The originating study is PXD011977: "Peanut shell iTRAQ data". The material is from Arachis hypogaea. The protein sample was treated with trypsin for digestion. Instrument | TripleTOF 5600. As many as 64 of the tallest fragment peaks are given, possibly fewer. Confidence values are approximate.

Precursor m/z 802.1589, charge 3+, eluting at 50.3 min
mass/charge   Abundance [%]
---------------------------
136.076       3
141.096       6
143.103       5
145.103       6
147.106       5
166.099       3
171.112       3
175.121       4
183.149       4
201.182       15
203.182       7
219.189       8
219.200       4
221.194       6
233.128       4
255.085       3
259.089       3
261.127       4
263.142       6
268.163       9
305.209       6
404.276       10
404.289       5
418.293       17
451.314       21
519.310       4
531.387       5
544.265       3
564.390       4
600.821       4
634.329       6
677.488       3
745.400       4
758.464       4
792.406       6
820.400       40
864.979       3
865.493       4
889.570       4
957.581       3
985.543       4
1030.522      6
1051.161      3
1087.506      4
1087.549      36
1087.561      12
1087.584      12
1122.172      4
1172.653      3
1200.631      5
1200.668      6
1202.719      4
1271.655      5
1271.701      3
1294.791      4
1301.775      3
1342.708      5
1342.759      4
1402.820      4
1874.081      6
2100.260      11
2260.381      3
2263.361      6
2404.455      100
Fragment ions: y1 = 451.31, y3 = 677.49, y5 = 889.57, y14 = 1874.08, b1 = 418.29, b2 = 531.39, b10 = 1402.82, b11++ = 758.46, precursor = 2404.46
Top hit: [iTRAQ8plex]-LIGLVTSREEIPDLLK[iTRAQ8plex]
Confidence: 90%
Lower-ranked matches: none in contention
Modifications: an iTRAQ 8-plex tag on the N-terminus and an iTRAQ 8-plex tag on K16
Formula: C95[13C]14H190N26[15N]2O31
Calculated monoisotopic mass: 2403.4562 Da
Error: -0.6 ppm
Bonds covered: 6 of 15
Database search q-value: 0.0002